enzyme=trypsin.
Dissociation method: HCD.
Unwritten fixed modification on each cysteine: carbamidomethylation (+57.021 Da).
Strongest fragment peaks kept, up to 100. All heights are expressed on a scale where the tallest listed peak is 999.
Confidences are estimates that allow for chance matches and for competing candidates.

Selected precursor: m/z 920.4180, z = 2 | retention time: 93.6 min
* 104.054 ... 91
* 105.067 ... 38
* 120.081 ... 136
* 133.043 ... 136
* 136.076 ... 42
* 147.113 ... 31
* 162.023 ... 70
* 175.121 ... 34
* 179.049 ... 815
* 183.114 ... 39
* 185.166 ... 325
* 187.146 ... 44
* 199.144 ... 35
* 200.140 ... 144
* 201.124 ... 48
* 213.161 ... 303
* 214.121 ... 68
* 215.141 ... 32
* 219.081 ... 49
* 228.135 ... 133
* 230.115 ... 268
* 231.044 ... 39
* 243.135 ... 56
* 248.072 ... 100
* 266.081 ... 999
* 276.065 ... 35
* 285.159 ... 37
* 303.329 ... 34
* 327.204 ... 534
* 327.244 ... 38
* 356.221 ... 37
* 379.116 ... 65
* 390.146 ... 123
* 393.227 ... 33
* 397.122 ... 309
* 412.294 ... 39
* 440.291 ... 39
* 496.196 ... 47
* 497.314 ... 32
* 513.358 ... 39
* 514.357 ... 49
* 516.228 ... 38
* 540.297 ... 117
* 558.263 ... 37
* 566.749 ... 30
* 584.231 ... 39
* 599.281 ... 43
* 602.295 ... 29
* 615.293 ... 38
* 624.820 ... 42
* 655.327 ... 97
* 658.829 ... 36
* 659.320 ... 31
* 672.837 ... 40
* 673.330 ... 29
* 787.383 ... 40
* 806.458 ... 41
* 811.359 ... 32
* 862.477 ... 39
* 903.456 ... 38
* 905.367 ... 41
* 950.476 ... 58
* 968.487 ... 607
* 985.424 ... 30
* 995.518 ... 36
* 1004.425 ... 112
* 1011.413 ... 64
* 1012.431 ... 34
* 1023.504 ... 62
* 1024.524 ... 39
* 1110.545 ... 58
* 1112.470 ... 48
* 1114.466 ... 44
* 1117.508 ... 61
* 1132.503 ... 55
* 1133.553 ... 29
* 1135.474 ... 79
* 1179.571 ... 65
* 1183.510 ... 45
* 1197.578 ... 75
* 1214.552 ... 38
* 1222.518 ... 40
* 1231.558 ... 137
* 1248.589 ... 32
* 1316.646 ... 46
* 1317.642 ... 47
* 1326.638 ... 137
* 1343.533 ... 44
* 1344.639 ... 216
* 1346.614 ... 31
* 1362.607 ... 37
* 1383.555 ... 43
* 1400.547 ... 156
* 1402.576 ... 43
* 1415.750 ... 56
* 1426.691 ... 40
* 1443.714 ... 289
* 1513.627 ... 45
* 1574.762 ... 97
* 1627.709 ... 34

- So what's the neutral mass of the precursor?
  1838.821 Da; that is (m/z − 1.00728) times 2.

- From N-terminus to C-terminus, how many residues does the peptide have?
  Number of residues: 17.

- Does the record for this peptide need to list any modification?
  No reportable modification.

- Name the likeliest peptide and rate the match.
  LVNLGCATGHSSFVMSC, probability 0.99

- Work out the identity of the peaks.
  - 179.049: y1 +C
- 266.081: y2 +S
- 397.122: y3 +M
- 496.196: y4 +V
- 1011.413: y9
- 1112.470: y10 +T
- 1183.510: y11 +A
- 1343.533: y12 +C
- 1400.547: y13 +G
- 1513.627: y14 +L
- 213.161: b2 +LV
- 327.204: b3 +N
- 440.291: b4 +L
- 497.314: b5 +G
- 1023.504: b10
- 1110.545: b11 +S
- 1197.578: b12 +S
- 599.281: b12++
- 1344.639: b13 +F
- 672.837: b13++
- 1443.714: b14 +V
- 1574.762: b15 +M
- 248.072: y2-H2O
- 379.116: y3-H2O
- 1179.571: b12-H2O
- 1326.638: b13-H2O
- 1426.691: b14-NH3
- 185.166: a2
- 412.294: a4
- 995.518: a10
- 1316.646: a13
- 200.140: int. NL-CO
- 214.121: int. VN
- 219.081: int. MS
- 228.135: int. NL
- 230.115: int. ATG
- 285.159: int. NLG
- 390.146: int. GCAT
- 104.054: imm. M
- 120.081: imm. F
- 133.043: imm. C(cam)
- 1317.642: a13 M+1

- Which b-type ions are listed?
  b2, b3, b4, b5, b10, b11, b12, b13, b14 and b15.

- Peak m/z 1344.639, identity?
  The peak at m/z 1344.639 is assigned to b13, which represents the first 13 residues (LVNLGCATGHSSF), charge 1+.